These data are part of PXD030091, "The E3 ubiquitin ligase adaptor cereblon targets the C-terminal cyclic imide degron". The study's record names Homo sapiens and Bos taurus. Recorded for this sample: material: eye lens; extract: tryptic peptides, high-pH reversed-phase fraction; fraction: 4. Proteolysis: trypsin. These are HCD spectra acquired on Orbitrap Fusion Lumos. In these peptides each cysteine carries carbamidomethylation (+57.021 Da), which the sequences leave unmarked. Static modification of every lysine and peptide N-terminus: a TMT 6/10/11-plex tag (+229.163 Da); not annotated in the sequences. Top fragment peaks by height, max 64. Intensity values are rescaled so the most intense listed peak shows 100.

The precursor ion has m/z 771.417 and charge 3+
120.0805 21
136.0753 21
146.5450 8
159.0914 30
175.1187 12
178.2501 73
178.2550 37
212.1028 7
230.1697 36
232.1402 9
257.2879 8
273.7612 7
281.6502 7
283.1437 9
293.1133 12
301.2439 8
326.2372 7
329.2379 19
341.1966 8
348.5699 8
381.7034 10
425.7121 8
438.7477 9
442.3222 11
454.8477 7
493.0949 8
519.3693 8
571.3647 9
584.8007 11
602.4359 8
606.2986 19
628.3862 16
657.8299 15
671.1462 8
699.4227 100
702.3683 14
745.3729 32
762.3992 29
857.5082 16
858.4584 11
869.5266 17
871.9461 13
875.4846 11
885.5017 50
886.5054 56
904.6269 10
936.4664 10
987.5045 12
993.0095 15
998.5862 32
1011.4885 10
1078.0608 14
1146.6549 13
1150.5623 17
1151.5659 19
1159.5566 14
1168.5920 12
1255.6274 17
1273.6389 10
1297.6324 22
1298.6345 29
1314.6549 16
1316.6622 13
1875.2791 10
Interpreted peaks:
y1 175.1187
y2 232.1402
y6 762.3992
y6^2 381.7034
y7 875.4846
y10 1314.6549
y10^2 657.8299
b1 329.2379
b2 442.3222
b3 571.3647
b4 628.3862
b5 699.4227
b6 885.5017
b7 998.5862
y6-NH3 745.3729
y7-NH3 858.4584
y8-NH3 987.5045
y9-NH3 1150.5623
y10-NH3 1297.6324
a1 301.2439
a6 857.5082
PN internal 212.1028
YE internal 293.1133
Imm-F 120.0805
Imm-Y 136.0753
Imm-W 159.0914
tag ion 230.1697
b6 M+1 886.5054
y9-NH3 M+1 1151.5659
y10-NH3 M+1 1298.6345
Leading candidate: VLEGAWIFYELPNYRGR (confident)
Calculated mass: 2311.2316 Da | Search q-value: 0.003 | Protein: Gamma-crystallin S (CRYGS, P06504) | Protein positions: 132-148 | Protein's organism: Bos taurus | Stretches of unproven order: F8-E10, P12-R15